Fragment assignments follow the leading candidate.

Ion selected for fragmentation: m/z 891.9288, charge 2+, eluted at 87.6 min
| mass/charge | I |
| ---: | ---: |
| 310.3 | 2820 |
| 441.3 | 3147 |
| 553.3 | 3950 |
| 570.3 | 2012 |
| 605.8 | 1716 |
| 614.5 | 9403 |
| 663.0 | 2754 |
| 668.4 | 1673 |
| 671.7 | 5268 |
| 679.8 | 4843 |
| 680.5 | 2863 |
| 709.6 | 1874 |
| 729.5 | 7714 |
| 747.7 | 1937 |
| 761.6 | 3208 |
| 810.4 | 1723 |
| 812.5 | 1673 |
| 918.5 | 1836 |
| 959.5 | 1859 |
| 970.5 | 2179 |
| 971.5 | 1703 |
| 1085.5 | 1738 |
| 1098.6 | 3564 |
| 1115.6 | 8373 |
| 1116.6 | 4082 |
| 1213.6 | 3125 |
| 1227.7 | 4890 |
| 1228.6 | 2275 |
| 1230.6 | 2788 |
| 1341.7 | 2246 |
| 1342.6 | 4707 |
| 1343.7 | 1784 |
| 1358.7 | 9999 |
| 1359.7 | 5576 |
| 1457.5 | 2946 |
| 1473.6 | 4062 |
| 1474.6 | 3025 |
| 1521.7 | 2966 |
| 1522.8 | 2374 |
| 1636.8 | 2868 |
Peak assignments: 310.3 is y2+, 441.3 is y3+, 570.3 is y4+, 812.5 is y6+, 959.5 is y7+, 1115.6 is y8+, 1230.6 is y9+, 1358.7 is y10+, 679.8 is y10++, 1457.5 is y11+, 729.5 is y11++, 553.3 is b5+, 668.4 is b6+, 1085.5 is b9+, 1213.6 is b10+, 1342.6 is b11+, 1473.6 is b12+, 1636.8 is b13+, 1341.7 is y10-NH3+, 663.0 is b11-H2O++, 1116.6 is y8+ 13C, 1343.7 is b11+ 13C, 1359.7 is y10+ 13C, 1474.6 is b12+ 13C
Proposed peptides:
- DPIVQDRFNQEMYK (99%)
Molecular formula: C78H119N21O25S
Monoisotopic mass: 1781.8407 Da
Precursor error: +1.3 ppm
Bond coverage: 11 of 13
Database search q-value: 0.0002
Protein: peptidylprolyl isomerase (B9G79_00065, A0A1Z3N3N2)
Protein's organism: Bdellovibrio bacteriovorus
Neutral mass: 1781.843 Da

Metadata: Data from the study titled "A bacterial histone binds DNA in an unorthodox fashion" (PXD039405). Digestion: trypsin. Acquired with CID fragmentation. Fragment tolerance: 0.5 m/z.